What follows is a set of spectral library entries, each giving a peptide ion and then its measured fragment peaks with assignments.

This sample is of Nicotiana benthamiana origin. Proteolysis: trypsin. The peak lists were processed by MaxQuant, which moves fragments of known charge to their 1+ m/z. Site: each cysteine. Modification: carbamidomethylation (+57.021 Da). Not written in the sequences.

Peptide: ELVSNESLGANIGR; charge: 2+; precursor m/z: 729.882
- 129.102: 4.6
- 147.113: 3.7
- 175.119: 4.9 [y_1]
- 187.107: 3.8 [VS internal]
- 197.128: 4.7
- 201.123: 4.3 [SL internal]
- 202.082: 4.1 [SN internal]
- 215.139: 36.9 [a_2]
- 225.123: 8.2 [b_2-H2O]
- 228.098: 3.6
- 232.140: 11.6 [y_2]
- 243.134: 53.3 [b_2]
- 244.093: 4.7 [NE internal]
- 296.197: 5.7
- 324.191: 8.7 [b_3-H2O]
- 331.125: 5.1 [SNE internal]
- 342.202: 8.2 [b_3]
- 345.225: 4.8 [y_3]
- 411.224: 4.0 [b_4-H2O]
- 459.267: 9.1 [y_4]
- 530.304: 9.2 [y_5]
- 587.325: 57.8 [y_6]
- 654.309: 5.3 [b_6-H2O]
- 683.415: 3.7
- 700.409: 25.4 [y_7]
- 787.441: 55.7 [y_8]
- 860.435: 6.8
- 898.471: 4.2 [y_9-H2O]
- 916.483: 28.7 [y_9]
- 973.519: 7.2
- 1030.526: 26.2 [y_10]
- 1099.549: 4.3 [y_11-H2O]
- 1100.534: 10.3 [y_11-NH3]
- 1102.560: 3.9
- 1117.558: 100.0 [y_11]
- 1199.601: 4.6 [y_12-NH3]
- 1216.627: 26.1 [y_12]
- 1342.626: 5.3
- 1359.652: 8.9
- 1477.774: 4.7
Conf.: 99%

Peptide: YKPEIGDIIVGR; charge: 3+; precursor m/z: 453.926
- 110.071: 7.2
- 120.081: 21.0
- 129.102: 25.6
- 136.076: 21.8 [Y immonium]
- 147.113: 12.2
- 175.119: 23.3 [y_1]
- 181.097: 10.4
- 183.113: 12.4
- 200.139: 9.8
- 201.123: 7.5
- 209.092: 14.4
- 211.108: 9.8
- 211.144: 7.4
- 227.102: 8.2
- 228.134: 24.5
- 232.140: 13.0 [y_2]
- 243.134: 8.2
- 244.165: 13.5
- 294.182: 9.8
- 322.187: 30.5
- 324.228: 15.2
- 331.209: 48.0 [y_3]
- 380.733: 7.4
- 435.272: 9.9
- 436.273: 26.5
- 437.312: 11.7
- 444.293: 39.4 [y_4]
- 512.234: 15.4 [PEIGD internal]
- 557.375: 7.1 [y_5]
- 565.316: 12.8
- 566.319: 19.0
- 678.400: 10.9
- 679.402: 25.6
- 680.470: 100.0
- 776.455: 7.3
- 794.512: 7.9
- 803.393: 22.1 [b_7]
- 842.502: 8.1 [y_8]
- 916.477: 7.7 [b_8]
- 1357.614: 39.3
Conf.: 99%

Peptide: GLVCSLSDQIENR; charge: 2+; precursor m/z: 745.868
- 117.102: 6.2
- 120.081: 5.9
- 129.102: 6.9
- 133.043: 13.5 [C(cam) immonium]
- 136.076: 5.2
- 143.118: 23.5 [a_2]
- 147.113: 4.1
- 171.113: 34.9 [b_2]
- 173.128: 5.4
- 175.119: 9.7 [y_1]
- 183.149: 4.9
- 225.160: 7.3
- 248.070: 7.0 [CS internal]
- 260.106: 11.1 [VC internal]
- 270.181: 22.8 [b_3]
- 287.206: 5.6
- 289.161: 14.2 [y_2]
- 331.144: 4.1
- 343.143: 5.9
- 353.218: 5.0
- 418.204: 16.2 [y_3]
- 510.291: 5.6
- 517.245: 3.9 [b_5]
- 531.290: 10.7 [y_4]
- 659.346: 22.6 [y_5]
- 774.374: 25.8 [y_6]
- 861.405: 94.1 [y_7]
- 974.489: 45.5 [y_8]
- 1021.492: 4.3
- 1043.510: 8.9 [y_9-H2O]
- 1061.521: 90.2 [y_9]
- 1066.492: 7.3
- 1192.590: 4.3
- 1203.538: 11.1 [y_10-H2O]
- 1207.564: 5.3
- 1221.551: 100.0 [y_10]
- 1263.632: 3.9
- 1276.634: 11.1
- 1320.621: 15.6 [y_11]
- 1489.751: 14.7
Conf.: 99%